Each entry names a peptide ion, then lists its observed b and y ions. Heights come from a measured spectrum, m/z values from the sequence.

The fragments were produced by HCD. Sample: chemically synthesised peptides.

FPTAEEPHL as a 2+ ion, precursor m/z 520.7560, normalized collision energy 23
893.436 8 [y8]
796.384 47 [y7]
772.351 2 [b7]
695.336 16 [y6]
675.298 13 [b6]
624.299 13 [y5]
546.256 2 [b5]
495.256 4 [y4]
455.209 16 [b8²⁺]
447.222 100 [y8²⁺]
417.213 5 [b4]
398.695 8 [y7²⁺]
366.214 22 [y3]
346.176 7 [b3]
269.161 4 [y2]
245.128 21 [b2]
132.102 4 [y1]

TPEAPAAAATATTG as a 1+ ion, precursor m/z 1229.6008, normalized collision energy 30
952.473 39 [b11]
881.436 50 [b10]
831.421 68 [y10]
780.389 58 [b9]
709.352 99 [b8]
638.314 82 [b7]
567.277 65 [b6]
399.187 100 [b4]
328.150 58 [b3]
199.108 52 [b2]

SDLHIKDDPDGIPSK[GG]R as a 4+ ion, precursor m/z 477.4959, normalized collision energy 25
1193.543 3 [b11]
924.442 5 [b8]
694.388 1 [b6]
653.817 17 [b12²⁺]
601.342 91 [y4]
597.275 100 [b11²⁺]
568.765 6 [b10²⁺]
566.293 6 [b5]
511.251 2 [b9²⁺]
504.289 15 [y3]
492.267 3 [y8²⁺]
462.725 8 [b8²⁺]
453.209 6 [b4]
417.257 4 [y2]
398.519 4 [b11³⁺]
328.514 2 [y8³⁺]
301.174 95 [y4²⁺]
203.066 2 [b2]
201.119 2 [y4³⁺]
175.119 2 [y1]

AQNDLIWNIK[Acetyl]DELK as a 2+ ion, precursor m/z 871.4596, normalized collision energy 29
1542.816 13 [y12]
1428.773 7 [y11]
1313.746 11 [y10]
1200.662 42 [y9]
1087.578 100 [y8]
1068.547 1 [b9]
901.499 35 [y7]
841.420 3 [b7]
787.456 12 [y6]
674.372 21 [y5]
655.341 7 [b6]
544.293 2 [y8²⁺]
542.257 16 [b5]
504.266 13 [y4]
429.173 18 [b4]
389.239 4 [y3]
314.146 5 [b3]
260.197 4 [y2]
200.103 25 [b2]
147.113 4 [y1]

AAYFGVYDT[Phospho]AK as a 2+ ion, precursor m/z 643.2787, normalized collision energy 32
1143.476 13 [y9]
980.412 55 [y8]
833.344 100 [y7]
776.323 13 [y6]
677.254 37 [y5]
572.242 2 [y9²⁺]
514.191 6 [y4]
490.710 4 [y8²⁺]
453.213 2 [b4]
399.164 4 [y3]
306.145 48 [b3]
218.150 8 [y2]
147.113 7 [y1]
143.081 15 [b2]

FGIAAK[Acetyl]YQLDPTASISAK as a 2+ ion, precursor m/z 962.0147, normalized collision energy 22
1618.848 5 [b15]
1534.811 25 [y14]
1505.763 4 [b14]
1463.774 33 [y13]
1418.731 10 [b13]
1347.694 4 [b12]
1293.668 100 [y12]
1149.594 46 [b10]
1130.605 59 [y11]
1034.567 37 [b9]
1002.547 43 [y10]
921.483 28 [b8]
889.463 69 [y9]
859.970 10 [y16²⁺]
803.428 25 [y15²⁺]
793.424 32 [b7]
774.436 71 [y8]
767.909 14 [y14²⁺]
732.391 9 [y13²⁺]
630.361 53 [b6]
505.298 15 [y5]
460.255 15 [b5]
418.266 9 [y4]
389.218 10 [b4]
318.181 13 [b3]
305.182 29 [y3]
147.113 4 [y1]

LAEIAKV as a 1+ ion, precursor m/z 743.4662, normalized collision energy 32
630.382 2 [y6]
626.387 4 [b6]
559.345 6 [y5]
498.292 14 [b5]
430.302 11 [y4]
427.255 24 [b4]
317.218 27 [y3]
314.171 100 [b3]
246.181 30 [y2]
185.128 31 [b2]

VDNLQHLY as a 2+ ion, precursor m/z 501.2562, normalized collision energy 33
902.437 100 [y7]
820.431 5 [b7]
787.410 49 [y6]
707.347 18 [b6]
673.367 24 [y5]
560.283 22 [y4]
442.230 5 [b4]
432.224 84 [y3]
354.177 5 [b6²⁺]
329.146 28 [b3]
295.165 17 [y2]
215.103 51 [b2]
182.081 58 [y1]

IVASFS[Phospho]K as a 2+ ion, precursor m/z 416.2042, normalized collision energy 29
718.317 17 [y6]
619.249 37 [y5]
213.160 58 [b2]
147.113 100 [y1]

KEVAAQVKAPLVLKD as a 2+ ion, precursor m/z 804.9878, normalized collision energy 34
1347.836 10 [b13]
1252.762 10 [y12]
1234.752 19 [b12]
1181.725 10 [y11]
1135.683 13 [b11]
982.630 13 [y9]
925.547 35 [b9]
883.561 19 [y8]
854.509 16 [b8]
755.466 16 [y7]
738.469 10 [b14²⁺]
726.414 42 [b7]
684.429 39 [y6]
676.419 3 [y13²⁺]
674.422 13 [b13²⁺]
627.346 26 [b6]
617.880 16 [b12²⁺]
568.345 13 [b11²⁺]
499.287 26 [b5]
474.292 10 [y4]
463.277 10 [b9²⁺]
428.250 23 [b4]
375.224 42 [y3]
357.213 29 [b3]
262.140 100 [y2]
258.145 42 [b2]